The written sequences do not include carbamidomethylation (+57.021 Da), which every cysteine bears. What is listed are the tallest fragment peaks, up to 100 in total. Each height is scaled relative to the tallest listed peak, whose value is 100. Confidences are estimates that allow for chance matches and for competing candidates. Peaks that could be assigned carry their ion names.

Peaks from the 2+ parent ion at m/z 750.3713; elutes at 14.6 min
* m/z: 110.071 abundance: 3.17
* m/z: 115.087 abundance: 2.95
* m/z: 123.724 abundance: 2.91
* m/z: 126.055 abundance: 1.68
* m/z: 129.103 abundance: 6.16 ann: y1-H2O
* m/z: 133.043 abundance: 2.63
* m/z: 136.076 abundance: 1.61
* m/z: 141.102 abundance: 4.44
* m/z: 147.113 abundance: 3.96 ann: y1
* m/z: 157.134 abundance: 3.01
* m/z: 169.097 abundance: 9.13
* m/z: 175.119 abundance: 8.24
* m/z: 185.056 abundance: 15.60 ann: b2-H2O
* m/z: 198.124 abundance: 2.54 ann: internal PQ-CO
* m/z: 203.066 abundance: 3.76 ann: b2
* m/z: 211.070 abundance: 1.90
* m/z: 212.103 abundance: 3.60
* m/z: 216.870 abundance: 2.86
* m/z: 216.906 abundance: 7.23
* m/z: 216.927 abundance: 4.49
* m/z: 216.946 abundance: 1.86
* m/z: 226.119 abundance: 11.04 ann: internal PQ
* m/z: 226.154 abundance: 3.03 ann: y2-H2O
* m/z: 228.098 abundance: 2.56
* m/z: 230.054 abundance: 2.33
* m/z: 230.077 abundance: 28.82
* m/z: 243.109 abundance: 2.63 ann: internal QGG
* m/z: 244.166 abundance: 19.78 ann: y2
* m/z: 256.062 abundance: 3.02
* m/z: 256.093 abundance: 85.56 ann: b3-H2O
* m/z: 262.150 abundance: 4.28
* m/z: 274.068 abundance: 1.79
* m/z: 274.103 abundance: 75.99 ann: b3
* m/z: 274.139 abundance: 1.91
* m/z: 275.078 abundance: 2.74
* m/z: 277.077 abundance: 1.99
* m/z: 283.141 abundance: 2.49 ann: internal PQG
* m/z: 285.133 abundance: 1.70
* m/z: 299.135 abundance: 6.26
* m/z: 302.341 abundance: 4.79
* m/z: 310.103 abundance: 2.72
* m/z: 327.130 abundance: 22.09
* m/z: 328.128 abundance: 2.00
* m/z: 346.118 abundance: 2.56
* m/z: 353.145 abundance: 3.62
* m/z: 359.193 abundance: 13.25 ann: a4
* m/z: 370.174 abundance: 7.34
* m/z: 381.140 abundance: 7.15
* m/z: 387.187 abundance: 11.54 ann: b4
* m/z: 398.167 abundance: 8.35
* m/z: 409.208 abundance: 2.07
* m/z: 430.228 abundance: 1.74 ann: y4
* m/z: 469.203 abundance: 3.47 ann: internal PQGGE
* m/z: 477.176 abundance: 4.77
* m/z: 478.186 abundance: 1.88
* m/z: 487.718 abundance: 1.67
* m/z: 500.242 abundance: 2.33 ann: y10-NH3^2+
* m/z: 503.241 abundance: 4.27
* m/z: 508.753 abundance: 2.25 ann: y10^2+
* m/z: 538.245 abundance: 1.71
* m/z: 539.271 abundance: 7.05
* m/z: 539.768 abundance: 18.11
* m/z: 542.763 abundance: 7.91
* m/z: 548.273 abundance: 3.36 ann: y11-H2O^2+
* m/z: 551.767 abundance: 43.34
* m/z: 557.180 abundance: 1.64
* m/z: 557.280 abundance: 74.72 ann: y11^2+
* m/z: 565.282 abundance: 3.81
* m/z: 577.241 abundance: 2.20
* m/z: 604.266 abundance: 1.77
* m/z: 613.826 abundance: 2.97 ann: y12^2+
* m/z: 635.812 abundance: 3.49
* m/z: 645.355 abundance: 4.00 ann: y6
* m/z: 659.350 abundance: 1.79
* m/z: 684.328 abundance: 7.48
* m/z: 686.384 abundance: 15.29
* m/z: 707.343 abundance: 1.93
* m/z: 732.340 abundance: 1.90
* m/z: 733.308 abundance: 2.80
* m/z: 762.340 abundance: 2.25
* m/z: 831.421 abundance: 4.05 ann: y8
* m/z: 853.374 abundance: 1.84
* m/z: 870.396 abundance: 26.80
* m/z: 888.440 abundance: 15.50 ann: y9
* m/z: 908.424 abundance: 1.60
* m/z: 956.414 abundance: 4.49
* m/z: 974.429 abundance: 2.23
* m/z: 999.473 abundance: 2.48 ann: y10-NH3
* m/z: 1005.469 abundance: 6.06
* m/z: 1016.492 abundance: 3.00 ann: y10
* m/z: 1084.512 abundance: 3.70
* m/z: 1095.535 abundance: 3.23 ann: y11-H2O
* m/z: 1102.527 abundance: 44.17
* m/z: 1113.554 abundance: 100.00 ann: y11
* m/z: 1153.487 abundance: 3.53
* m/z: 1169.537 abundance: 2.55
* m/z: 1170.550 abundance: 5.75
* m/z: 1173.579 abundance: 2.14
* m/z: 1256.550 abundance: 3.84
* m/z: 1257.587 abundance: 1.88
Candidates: {"DSAIPQGGESKGEPK": "99%"}
Modifications: none | Explained intensity: 53% | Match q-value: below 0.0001 | Residues whose order the peaks leave open: D1-S2, G8-E9, S10-K11, G12-E13
Apparently also in the isolation window: DNPAPPEVDSHGHK, charge 2, m/z 750.35; its peaks: b2 at 230.077, b3 at 327.130, b4 at 398.167, y5 at 565.282, y8 at 908.424, y9 at 1005.469, y10 at 1102.527

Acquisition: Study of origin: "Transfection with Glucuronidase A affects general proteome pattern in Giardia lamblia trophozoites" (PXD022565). The sample was taken from Giardia duodenalis assemblage B. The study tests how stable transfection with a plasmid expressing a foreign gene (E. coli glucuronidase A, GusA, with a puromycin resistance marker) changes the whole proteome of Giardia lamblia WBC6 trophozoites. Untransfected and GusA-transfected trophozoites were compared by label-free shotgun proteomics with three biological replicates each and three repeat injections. Conditions of this sample: strain: WBC6; material: trophozoites; genotype: wild type (untransfected); medium: modified TYI-S-33. The enzyme used for digestion was trypsin. Mass spectrometer Q Exactive HF, fragmentation HCD.